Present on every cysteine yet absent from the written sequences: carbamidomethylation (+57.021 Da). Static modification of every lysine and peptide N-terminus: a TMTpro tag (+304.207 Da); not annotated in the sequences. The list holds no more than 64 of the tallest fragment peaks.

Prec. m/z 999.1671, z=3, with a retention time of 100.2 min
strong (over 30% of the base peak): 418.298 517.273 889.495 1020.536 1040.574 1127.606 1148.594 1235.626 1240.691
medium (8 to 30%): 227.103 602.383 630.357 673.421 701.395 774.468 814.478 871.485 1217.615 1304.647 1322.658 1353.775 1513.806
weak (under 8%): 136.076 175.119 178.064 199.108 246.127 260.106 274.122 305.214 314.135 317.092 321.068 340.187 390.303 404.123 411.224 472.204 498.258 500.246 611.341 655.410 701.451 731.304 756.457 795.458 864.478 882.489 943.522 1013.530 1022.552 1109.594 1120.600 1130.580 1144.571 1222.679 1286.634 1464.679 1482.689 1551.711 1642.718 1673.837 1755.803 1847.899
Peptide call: LPSATDMQSSCCILSPELALPTGSR
Reliability: 99%
Modifications: only the fixed ones; Molecular formula: C119[13C]7H212N32[15N]2O43S3; Intensity explained: 92%; Bond coverage: 20 of 24; Measured neutral mass: 2994.479 Da
Peak identities:
1040.57	y10
1127.61	y11
517.27	y5
889.50	b6
418.30	b1
1240.69	y12
1020.54	b7
1148.59	b8
1235.63	b9
630.36	y6
673.42	b4
774.47	b5
701.40	y7
1217.62	b9-H2O
814.48	y8
1304.65	b10-H2O
871.49	b6-H2O
602.38	b3
1353.78	y13
227.10	PE internal
1322.66	b10
1513.81	y14
340.19	PEL internal
500.25	y5-NH3
411.22	PELA internal
756.46	b5-H2O
390.30	a1
175.12	y1
943.52	y9
655.41	b4-H2O
246.13	CI-CO internal
472.20	PSATD internal
260.11	MQ internal
321.07	CC internal
1642.72	b12
1673.84	y15
1120.60	a8
199.11	PT internal
1464.68	b11-H2O
305.21	whole tag
1482.69	b11
274.12	CI internal
1109.59	y11-H2O
1755.80	b13
314.14	SPE internal
1847.90	y17
1222.68	y12-H2O
1130.58	b8-H2O

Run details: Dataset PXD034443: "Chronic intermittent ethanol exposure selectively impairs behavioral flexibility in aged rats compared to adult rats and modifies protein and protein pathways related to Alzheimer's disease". The biological material was derived from Rattus norvegicus. Recorded for this sample: material: hippocampus; time: young adult (8 weeks old at start); tmt mix: ethanol gavage and water gavage rats; fraction: 5. Digestion enzyme: trypsin. Mass spectrometer used: Q Exactive HF.